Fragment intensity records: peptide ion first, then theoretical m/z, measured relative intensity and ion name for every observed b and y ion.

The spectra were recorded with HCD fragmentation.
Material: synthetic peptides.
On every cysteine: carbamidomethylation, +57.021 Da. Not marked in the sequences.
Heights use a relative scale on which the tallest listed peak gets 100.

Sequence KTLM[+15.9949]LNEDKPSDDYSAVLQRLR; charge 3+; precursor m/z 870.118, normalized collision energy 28
'175.119','20' (y1)
'230.150','4' (b2)
'288.203','3' (y2)
'343.234','7' (b3)
'471.796','3' (y8 2+)
'490.269','3' (b4)
'553.327','70' (y9 2+)
'572.363','1' (y4)
'603.353','7' (b5)
'610.841','39' (y10 2+)
'685.447','1' (y5)
'711.870','3' (y12 2+)
'717.396','3' (b6)
'760.397','45' (y13 2+)
'824.444','100' (y14 2+)
'846.439','6' (b7)
'881.958','28' (y15 2+)
'946.479','17' (y16 2+)
'961.466','19' (b8)
'962.454','10' (b17 2+)
'1003.500','41' (y17 2+)
'1060.043','36' (y18 2+)
'1089.561','6' (b9)
'1105.648','6' (y9)
'1133.560','12' (y19 2+)
'1190.102','6' (y20 2+)
'1217.618','3' (b21 2+)
'1240.626','7' (y21 2+)

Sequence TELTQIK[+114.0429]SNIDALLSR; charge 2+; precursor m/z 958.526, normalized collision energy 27
'231.098','21' (b2)
'262.151','19' (y2)
'344.182','18' (b3)
'375.235','24' (y3)
'445.229','9' (b4)
'488.319','15' (y4)
'559.356','14' (y5)
'573.288','27' (b5)
'674.383','17' (y6)
'686.372','27' (b6)
'736.415','11' (y12 2+)
'786.939','29' (y13 2+)
'787.467','20' (y7)
'843.481','27' (y14 2+)
'901.510','56' (y8)
'928.510','24' (b7)
'988.542','79' (y9)
'1230.680','100' (y10)
'1343.764','46' (y11)
'1357.696','8' (b11)
'1471.823','21' (y12)
'1541.817','8' (b13)
'1572.870','10' (y13)

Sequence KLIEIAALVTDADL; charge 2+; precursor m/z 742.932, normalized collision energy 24
'132.102','8' (y1)
'242.186','2' (b2)
'247.129','42' (y2)
'318.166','10' (y3)
'355.270','8' (b3)
'426.781','11' (b8 2+)
'433.193','10' (y4)
'476.315','29' (b9 2+)
'484.313','9' (b4)
'526.839','15' (b10 2+)
'534.241','42' (y5)
'584.353','23' (b11 2+)
'597.397','37' (b5)
'619.871','16' (b12 2+)
'633.309','26' (y6)
'668.434','19' (b6)
'677.385','23' (b13 2+)
'739.471','38' (b7)
'746.393','11' (y7)
'817.430','5' (y8)
'852.555','78' (b8)
'888.467','7' (y9)
'951.624','100' (b9)
'1001.551','2' (y10)
'1052.671','19' (b10)
'1130.594','2' (y11)
'1167.698','15' (b11)
'1238.735','24' (b12)
'1353.762','17' (b13)

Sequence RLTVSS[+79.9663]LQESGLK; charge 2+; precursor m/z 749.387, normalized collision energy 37
'147.113','100' (y1)
'260.197','28' (y2)
'270.192','14' (b2)
'317.218','35' (y3)
'371.240','8' (b3)
'404.250','71' (y4)
'470.309','33' (b4)
'533.293','24' (y5)
'557.341','13' (b5)
'661.352','8' (y6)
'774.436','14' (y7)
'965.482','14' (b8)
'1238.578','7' (b11)

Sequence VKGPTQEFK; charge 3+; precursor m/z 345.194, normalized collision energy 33
'147.113','100' (y1)
'228.171','9' (b2)
'242.150','3' (b5 2+)
'285.192','9' (b3)
'294.181','74' (y2)
'375.195','4' (y6 2+)
'423.224','15' (y3)
'467.753','5' (y8 2+)
'483.293','3' (b5)
'551.282','12' (y4)
'652.330','13' (y5)
'749.383','6' (y6)
'806.404','19' (y7)

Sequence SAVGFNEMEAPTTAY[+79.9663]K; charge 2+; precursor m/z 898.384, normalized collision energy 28
'147.113','16' (y1)
'159.076','13' (b2)
'258.145','7' (b3)
'315.166','17' (b4)
'390.142','36' (y2)
'461.180','22' (y3)
'562.227','14' (y4)
'705.320','8' (b7)
'760.328','100' (y6)
'831.365','68' (y7)
'960.407','35' (y8)
'1091.448','49' (y9)
'1220.490','16' (y10)
'1334.533','40' (y11)
'1481.602','8' (y12)
'1538.623','21' (y13)

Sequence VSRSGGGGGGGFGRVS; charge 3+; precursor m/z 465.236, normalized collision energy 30
'106.050','5' (y1)
'187.108','2' (b2)
'205.118','2' (y2)
'283.158','24' (y5 2+)
'301.156','1' (b7 2+)
'311.669','6' (y6 2+)
'329.667','6' (b8 2+)
'340.180','4' (y7 2+)
'343.209','2' (b3)
'358.178','9' (b9 2+)
'361.219','3' (y3)
'368.690','1' (y8 2+)
'386.688','6' (b10 2+)
'415.199','2' (b11 2+)
'418.241','100' (y4)
'430.241','1' (b4)
'487.262','2' (b5)
'544.284','7' (b6)
'565.309','36' (y5)
'595.295','7' (b14 2+)
'601.305','15' (b7)
'604.300','16' (y14 2+)
'622.331','30' (y6)
'644.829','1' (b15 2+)
'647.816','26' (y15 2+)
'658.327','23' (b8)
'679.352','20' (y7)
'715.348','19' (b9)
'736.374','9' (y8)
'772.370','11' (b10)
'793.395','2' (y9)
'829.391','22' (b11)

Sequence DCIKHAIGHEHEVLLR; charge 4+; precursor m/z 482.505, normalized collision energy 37
'175.119','100' (y1)
'276.065','35' (b2)
'288.203','23' (y2)
'327.655','9' (b5 2+)
'363.174','5' (b6 2+)
'383.732','24' (y6 2+)
'389.149','3' (b3)
'401.287','41' (y3)
'448.253','8' (y7 2+)
'470.925','26' (y12 3+)
'500.355','57' (y4)
'513.623','4' (y13 3+)
'516.783','17' (y8 2+)
'545.294','43' (y9 2+)
'581.277','9' (b10 2+)
'601.836','21' (y10 2+)
'629.398','61' (y5)
'637.354','28' (y11 2+)
'649.807','5' (b11 2+)
'705.884','16' (y12 2+)
'725.340','8' (b6)
'766.457','39' (y6)
'895.500','26' (y7)
'1032.558','3' (y8)
'1089.580','7' (y9)
'1202.664','5' (y10)

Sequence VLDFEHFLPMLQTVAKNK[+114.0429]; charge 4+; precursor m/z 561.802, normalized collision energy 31
'213.160','30' (b2)
'261.156','23' (y1)
'328.187','2' (b3)
'337.203','6' (y5 2+)
'375.199','23' (y2)
'387.727','3' (y6 2+)
'444.716','5' (b7 2+)
'501.258','15' (b8 2+)
'503.294','22' (y3)
'549.785','26' (b9 2+)
'574.331','100' (y4)
'615.305','11' (b10 2+)
'622.345','19' (y10 2+)
'673.399','46' (y5)
'678.016','8' (y16 3+)
'741.357','6' (b6)
'774.447','71' (y6)
'885.472','18' (y14 2+)
'888.425','12' (b7)
'1001.509','40' (b8)
'1015.589','6' (y8)
'1229.602','17' (b10)
'1342.686','5' (b11)

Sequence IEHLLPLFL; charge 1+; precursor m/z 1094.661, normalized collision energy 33
'279.170','5' (y2)
'380.193','100' (b3)
'489.307','8' (y4)
'493.277','73' (b4)
'602.391','5' (y5)
'606.361','29' (b5)
'703.414','3' (b6)
'816.498','2' (b7)
'963.566','1' (b8)